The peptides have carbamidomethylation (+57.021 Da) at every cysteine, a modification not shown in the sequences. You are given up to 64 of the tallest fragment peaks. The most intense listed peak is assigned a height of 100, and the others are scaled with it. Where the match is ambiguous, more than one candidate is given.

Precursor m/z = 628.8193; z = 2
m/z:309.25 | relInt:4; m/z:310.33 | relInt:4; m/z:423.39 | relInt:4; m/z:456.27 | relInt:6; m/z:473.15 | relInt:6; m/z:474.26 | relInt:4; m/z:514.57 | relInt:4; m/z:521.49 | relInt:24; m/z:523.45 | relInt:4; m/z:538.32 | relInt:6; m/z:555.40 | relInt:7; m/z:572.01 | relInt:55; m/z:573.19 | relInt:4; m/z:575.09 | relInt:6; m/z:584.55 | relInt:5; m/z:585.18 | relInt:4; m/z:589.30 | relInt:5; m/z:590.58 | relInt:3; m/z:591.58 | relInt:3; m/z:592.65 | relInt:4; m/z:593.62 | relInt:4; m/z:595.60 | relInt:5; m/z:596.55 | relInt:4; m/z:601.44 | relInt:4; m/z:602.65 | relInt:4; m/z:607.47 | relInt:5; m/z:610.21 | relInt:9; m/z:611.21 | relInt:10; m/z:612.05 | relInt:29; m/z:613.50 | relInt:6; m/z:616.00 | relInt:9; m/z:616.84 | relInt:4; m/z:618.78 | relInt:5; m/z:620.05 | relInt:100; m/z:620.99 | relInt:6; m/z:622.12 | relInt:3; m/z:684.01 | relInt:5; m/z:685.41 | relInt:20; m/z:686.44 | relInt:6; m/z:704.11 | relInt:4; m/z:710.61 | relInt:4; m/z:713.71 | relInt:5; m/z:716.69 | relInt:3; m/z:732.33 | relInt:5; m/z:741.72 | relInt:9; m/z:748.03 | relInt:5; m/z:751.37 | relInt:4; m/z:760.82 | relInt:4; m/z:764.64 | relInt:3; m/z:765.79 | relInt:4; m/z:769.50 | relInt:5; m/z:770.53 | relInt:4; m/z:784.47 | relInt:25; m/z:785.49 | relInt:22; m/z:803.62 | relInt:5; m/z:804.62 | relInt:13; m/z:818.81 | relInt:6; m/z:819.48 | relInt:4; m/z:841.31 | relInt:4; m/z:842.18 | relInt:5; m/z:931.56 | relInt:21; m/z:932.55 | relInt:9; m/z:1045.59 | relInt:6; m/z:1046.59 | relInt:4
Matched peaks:
y3 +IYK: 423.39
y4 +D: 538.32
y5 +F: 685.41
y6 +V: 784.47
y7 +F: 931.56
y8 +N: 1045.59
y9(2+) +P: 572.01
b3-NH3: 309.25
b4-NH3: 456.27
prec-H2O(2+): 620.05
y5 isotope: 686.44
y7 isotope: 932.55
y8 isotope: 1046.59
Best candidate: NPNFVFDIYK (prob. 99%)
Calculated mass: 1255.6237 Da
Explained intensity: 46%
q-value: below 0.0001
Precursor neutral mass: 1255.624 Da
Residues whose order the peaks leave open: I8-K10

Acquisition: The sample was sourced from Magallana gigas. Recorded for this sample: material: gill mitochondria; extract: phosphoprotein-enriched mitochondrial proteins. Proteolytic enzyme: trypsin. Expect fragment mass errors of up to 0.5 m/z.